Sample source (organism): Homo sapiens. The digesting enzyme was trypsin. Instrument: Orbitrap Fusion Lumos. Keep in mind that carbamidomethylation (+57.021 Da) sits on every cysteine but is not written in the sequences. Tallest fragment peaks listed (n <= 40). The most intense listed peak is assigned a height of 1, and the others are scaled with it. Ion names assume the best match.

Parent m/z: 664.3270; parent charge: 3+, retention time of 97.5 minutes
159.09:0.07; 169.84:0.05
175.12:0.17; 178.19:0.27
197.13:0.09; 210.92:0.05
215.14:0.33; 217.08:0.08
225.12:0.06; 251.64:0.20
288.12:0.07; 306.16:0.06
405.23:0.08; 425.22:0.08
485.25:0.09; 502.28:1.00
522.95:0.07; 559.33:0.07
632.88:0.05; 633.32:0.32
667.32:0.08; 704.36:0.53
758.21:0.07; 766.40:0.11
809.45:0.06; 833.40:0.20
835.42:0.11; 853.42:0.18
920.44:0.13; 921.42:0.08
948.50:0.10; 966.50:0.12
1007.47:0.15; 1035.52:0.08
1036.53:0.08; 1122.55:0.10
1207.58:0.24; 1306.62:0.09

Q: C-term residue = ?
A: Arginine [R].

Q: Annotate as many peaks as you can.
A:
175.12 y1
405.23 y3
502.28 y4
251.64 y4++
633.32 y5
704.36 y6
833.40 y7
920.44 y8
1007.47 y9
1207.58 y11
485.25 y4-NH3
225.12 b2-H2O
667.32 b6-H2O
766.40 b7-H2O
853.42 b8-H2O
966.50 b9-H2O
215.14 a2
217.08 int SE
288.12 int SEA
425.22 int THVS

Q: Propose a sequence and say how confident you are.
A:
- ELGFTHVSLSSEAMPMVR: confident, 99%

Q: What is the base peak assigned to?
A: The ion at m/z 502.28 is y4, corresponding to the last 4 residues (PMVR), charge 1+.